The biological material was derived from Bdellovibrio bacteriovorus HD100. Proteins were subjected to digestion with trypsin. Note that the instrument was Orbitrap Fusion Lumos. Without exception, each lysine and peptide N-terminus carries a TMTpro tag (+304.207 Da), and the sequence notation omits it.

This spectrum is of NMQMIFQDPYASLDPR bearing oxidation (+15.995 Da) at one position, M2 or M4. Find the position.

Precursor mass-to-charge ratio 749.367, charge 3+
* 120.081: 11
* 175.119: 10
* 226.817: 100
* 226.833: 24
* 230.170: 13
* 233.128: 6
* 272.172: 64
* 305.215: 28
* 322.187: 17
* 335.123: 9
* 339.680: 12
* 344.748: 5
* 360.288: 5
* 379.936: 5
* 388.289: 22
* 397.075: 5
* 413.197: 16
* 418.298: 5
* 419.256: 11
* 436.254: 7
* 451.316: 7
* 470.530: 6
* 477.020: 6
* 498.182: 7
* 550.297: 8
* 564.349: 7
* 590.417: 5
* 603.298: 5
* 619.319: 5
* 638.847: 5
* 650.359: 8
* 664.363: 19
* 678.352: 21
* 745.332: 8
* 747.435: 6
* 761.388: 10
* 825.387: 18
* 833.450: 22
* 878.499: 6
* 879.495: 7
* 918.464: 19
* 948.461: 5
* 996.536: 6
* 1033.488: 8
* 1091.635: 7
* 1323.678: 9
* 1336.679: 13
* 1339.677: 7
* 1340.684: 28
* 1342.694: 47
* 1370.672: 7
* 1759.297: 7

Result: site M4, NMQM(+15.99)IFQDPYASLDPR. b2+ at 550.297 and b3+ at 678.352 can be matched with the modification on M4, but not with it on M2.

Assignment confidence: secure, 99%
Interpreted peaks:
y1+ 175.119
y2+ 272.172
y8+ 918.464
y9+ 1033.488
b1+ 419.256
b2+ 550.297
b3+ 678.352
b4+ 825.387
b4-CH4SO+ 761.388
a3+ 650.359
imm F 120.081
tag ion 305.215
Likely also present: MLDLTPAEFR (2+, m/z 748.91): y2+ 322.187, y5+ 619.319, b3+ 664.363, y7+ 833.450, b5+ 878.499